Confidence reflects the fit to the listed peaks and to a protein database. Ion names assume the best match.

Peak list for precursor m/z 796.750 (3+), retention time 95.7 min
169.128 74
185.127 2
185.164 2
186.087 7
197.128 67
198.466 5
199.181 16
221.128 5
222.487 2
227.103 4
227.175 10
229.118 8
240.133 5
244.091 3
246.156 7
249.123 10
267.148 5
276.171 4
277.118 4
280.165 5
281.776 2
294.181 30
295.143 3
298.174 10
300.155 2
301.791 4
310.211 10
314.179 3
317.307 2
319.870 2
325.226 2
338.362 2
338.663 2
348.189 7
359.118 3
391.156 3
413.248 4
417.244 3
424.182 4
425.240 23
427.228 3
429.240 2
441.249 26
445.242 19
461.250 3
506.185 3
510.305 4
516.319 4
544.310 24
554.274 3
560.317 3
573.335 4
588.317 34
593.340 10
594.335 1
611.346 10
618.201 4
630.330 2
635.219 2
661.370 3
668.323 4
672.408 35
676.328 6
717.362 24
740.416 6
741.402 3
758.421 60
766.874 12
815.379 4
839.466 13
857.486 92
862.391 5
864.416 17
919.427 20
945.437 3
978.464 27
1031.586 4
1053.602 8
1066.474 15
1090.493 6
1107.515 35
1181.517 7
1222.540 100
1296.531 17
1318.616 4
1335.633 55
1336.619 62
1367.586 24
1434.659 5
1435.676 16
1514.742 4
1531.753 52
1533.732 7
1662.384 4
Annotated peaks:
y2 +FK	294.181
y3 +F	441.249
y3^2	221.128
y4 +F	588.317
y5 +E	717.362
y6 +F	864.416
y7 +N	978.464
y8 +E	1107.515
y9 +D	1222.540
y10 +L	1335.633
y10^2	668.323
y12 +PV	1531.753
b2 +GQ	186.087
b3 +K	314.179
b5 +PV	510.305
b6 +T	611.346
b7 +F	758.421
b8 +V	857.486
b8^2	429.240
b10 +PV	1053.602
y2-18	276.171
y8-17	1090.493
y10-17	1318.616
y12-17	1514.742
b6-18	593.340
b6-17	594.335
b7-18	740.416
b7-17	741.402
b8-18	839.466
int PV	197.128
int LD	229.118
int EN	244.091
int TF	249.123
int FF-28	267.148
int FE	277.118
int PVT-18	280.165
int FF	295.143
int PVT	298.174
int PVL	310.211
int VTF	348.189
int DEN	359.118
int PVLD	425.240
int PVTF	445.242
int DENF	506.185
int PVTFV	544.310
Call: GQKPVTFVPVLDENFEFFFK
Match confidence: confident
PTMs: none
Monoisotopic mass: 2387.2202 Da
Matched intensity: 66%
Bond coverage: 15 of 19
Source protein: Fatty acid synthase subunit beta (SMACR_00840, A0A8S8ZKQ6)
Species: Sordaria macrospora
Measured neutral mass: 2387.228 Da
Likely co-fragmented peptide: ILADDFGWDVTDAR (2+), giving b2 227.175, y2 246.156, y6 676.328, y8 919.427, y10 1181.517, y12 1367.586

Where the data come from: organism=Sordaria macrospora. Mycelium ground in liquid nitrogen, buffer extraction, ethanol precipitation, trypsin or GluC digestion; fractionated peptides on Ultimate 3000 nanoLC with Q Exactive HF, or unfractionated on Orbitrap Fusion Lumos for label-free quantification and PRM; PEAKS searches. The sample: strain: R19027 (wild type); genotype: wild type; genome: PRJNA391581; material: mycelium; time: 7 days; medium: BMM liquid medium; method: trypsin digestion, pH 8. Proteins were cut into peptides with trypsin.